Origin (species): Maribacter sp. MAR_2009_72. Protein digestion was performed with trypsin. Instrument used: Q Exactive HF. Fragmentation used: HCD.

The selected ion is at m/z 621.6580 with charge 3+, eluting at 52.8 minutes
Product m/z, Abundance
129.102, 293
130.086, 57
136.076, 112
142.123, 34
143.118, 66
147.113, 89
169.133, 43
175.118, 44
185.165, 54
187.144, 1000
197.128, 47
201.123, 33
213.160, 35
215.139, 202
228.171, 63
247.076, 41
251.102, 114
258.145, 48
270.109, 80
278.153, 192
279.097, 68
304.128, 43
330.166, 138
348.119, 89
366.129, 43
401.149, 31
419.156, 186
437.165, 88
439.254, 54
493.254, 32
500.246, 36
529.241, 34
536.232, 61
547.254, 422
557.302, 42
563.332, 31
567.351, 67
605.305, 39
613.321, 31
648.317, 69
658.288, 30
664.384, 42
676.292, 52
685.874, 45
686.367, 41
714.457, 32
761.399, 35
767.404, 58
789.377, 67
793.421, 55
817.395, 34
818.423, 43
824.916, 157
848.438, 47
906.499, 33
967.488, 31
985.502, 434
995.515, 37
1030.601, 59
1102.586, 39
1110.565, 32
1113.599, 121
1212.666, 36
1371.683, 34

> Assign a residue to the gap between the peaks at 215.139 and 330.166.
Taking the difference yields 115.027, in agreement with aspartate (D), residue mass 115.027.

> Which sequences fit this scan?
TLDYSAVKPVLEPGDMK [99%]

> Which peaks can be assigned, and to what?
a2+ 187.144
y9+ 985.502
y5+ 547.254
y1-H2O+ 129.102
b2+ 215.139
y2+ 278.153
y15++ 824.916
b3+ 330.166
y10+ 1113.599
internal-YS 251.102
imm. Y 136.076
internal-DYS-H2O 348.119
y1+ 147.113
internal-DYSA 437.165
internal-PGD 270.109
internal-DY 279.097
y7+ 789.377
internal-VK 228.171
y14++ 767.404
y1-NH3+ 130.086
internal-VL-CO 185.165
internal-PVLE 439.254
y6+ 676.292
internal-SAV 258.145
b2-H2O+ 197.128
y13++ 685.874
internal-DYS 366.129
y10++ 557.302
internal-DM 247.076
y11+ 1212.666
internal-VL 213.160
y5-H2O+ 529.241
y9++ 493.254
internal-PGDM 401.149
y9-H2O+ 967.488
y6-H2O+ 658.288

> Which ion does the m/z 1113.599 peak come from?
The ion at m/z 1113.599 is y10+, corresponding to the last 10 residues (KPVLEPGDMK), charge 1+.